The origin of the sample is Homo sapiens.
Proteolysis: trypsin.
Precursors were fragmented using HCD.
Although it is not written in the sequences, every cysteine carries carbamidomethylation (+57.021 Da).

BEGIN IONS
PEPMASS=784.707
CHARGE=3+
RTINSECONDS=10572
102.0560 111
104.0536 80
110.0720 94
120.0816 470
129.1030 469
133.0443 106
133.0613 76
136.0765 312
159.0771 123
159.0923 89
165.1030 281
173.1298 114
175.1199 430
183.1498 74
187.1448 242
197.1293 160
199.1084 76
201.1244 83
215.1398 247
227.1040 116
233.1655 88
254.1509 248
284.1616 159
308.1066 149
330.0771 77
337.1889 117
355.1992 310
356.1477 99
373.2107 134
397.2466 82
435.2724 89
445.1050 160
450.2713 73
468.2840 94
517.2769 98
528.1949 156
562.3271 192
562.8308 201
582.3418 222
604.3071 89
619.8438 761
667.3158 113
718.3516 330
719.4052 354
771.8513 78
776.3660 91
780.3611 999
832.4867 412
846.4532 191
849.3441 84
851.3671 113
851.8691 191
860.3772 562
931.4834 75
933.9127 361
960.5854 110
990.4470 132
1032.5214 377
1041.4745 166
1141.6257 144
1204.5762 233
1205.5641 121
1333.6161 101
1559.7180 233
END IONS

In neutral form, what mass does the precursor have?
Evaluating 3 × (m/z − 1.00728) gives 2351.099 Da.

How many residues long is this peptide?
It has 20 residues.

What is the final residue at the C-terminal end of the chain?
Residue: arginine (R).

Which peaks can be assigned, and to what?
y1 +R = 175.12 | y4 +NLD = 517.28 | y5 +S = 604.31 | y6 +N = 718.35 | y7 +K = 846.45 | y8 +W = 1032.52 | y10 +GD = 1204.58 | y11 +E = 1333.62 | y11(2+) = 667.32 | y13 +PE = 1559.72 | y13(2+) = 780.36 | y14(2+) +C = 860.38 | y15(2+) +F = 933.91 | y16(2+) +L = 990.45 | b2 +AS = 159.08 | b4 +LT = 373.21 | b11 = 1205.56 | y13-NH3(2+) = 771.85 | y14-H2O(2+) = 851.37 | y14-NH3(2+) = 851.87 | b3-H2O = 254.15 | b4-H2O = 355.20 | b5-H2O = 468.28 | internal SL-CO = 173.13 | internal LT-CO = 187.14 | internal LT-H2O = 197.13 | internal PE-CO = 199.11 | internal SL = 201.12 | internal LT = 215.14 | internal PE = 227.10 | internal FC = 308.11 | internal PEE = 356.15 | internal PEEGD = 528.19 | immonium E = 102.06 | immonium F = 120.08 | immonium C(cam) = 133.04 | immonium W = 159.09

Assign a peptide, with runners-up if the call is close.
ASLTLFCPEEGDWKNSNLDR
Match probability: 99%

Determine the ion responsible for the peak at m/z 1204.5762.
The annotation at m/z 1204.5762 is y10, which stands for the last 10 residues (GDWKNSNLDR), charge 1+.

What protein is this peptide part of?
Microtubule-associated protein 1B (MAP1B, P46821), residues 184 to 203.

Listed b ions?
b2, b4 and b11.

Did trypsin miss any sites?
Yes; the enzyme missed 1, after K14.